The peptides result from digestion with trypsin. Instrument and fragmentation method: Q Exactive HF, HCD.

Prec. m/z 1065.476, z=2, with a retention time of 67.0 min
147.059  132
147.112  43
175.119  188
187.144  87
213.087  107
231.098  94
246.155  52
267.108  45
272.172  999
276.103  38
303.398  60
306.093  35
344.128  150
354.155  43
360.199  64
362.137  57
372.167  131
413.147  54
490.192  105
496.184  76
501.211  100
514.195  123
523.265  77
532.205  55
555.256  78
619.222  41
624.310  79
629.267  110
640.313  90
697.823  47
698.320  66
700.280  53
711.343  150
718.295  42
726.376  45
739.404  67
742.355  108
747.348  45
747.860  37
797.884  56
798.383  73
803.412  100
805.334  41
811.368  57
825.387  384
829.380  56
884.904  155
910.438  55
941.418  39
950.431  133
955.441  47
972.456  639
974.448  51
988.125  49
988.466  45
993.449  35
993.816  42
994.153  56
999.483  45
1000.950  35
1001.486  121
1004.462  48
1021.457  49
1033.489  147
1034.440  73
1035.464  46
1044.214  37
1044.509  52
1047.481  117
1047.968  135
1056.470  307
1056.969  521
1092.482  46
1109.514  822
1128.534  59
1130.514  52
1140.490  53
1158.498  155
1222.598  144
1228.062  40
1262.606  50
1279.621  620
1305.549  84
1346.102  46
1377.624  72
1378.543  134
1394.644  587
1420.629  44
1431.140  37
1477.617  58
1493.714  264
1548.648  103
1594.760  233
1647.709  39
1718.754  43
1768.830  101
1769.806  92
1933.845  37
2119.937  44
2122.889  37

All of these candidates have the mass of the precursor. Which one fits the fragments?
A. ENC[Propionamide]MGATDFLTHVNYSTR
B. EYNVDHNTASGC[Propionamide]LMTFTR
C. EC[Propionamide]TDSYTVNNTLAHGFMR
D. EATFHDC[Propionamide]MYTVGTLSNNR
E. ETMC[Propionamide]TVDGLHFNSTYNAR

Which one? E, ETMC[Propionamide]TVDGLHFNSTYNAR.

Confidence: near certain, 99%
Matched peaks: y1 = 175.119; b2-H2O = 213.087; b2 = 231.098; y2 = 246.155; internal C[Propionamide]T = 276.103; internal MC[Propionamide] = 306.093; b3-H2O = 344.128; y3 = 360.199; b3 = 362.137; y4 = 523.265; y9 2+ = 555.256; b5-H2O = 619.222; y5 = 624.310; y11 2+ = 640.313; y12 2+ = 697.823; y12 2+ isotope = 698.320; y6 = 711.343; b6-H2O = 718.295; y14 2+ = 797.884; y14 2+ isotope = 798.383; y7 = 825.387; y15 2+ = 884.904; y16-H2O 2+ = 941.418; y16 2+ = 950.431; y8-NH3 = 955.441; y8 = 972.456; y17 2+ = 1000.950; precursor-H2O 2+ = 1056.470; precursor-NH3 2+ = 1056.969; y9-NH3 = 1092.482; y9 = 1109.514; b10-H2O = 1140.490; b10 = 1158.498; y10 = 1222.598; y11-NH3 = 1262.606; y11 = 1279.621; b11 = 1305.549; y12-NH3 = 1377.624; y12 = 1394.644; y13 = 1493.714; y14 = 1594.760; y15 = 1768.830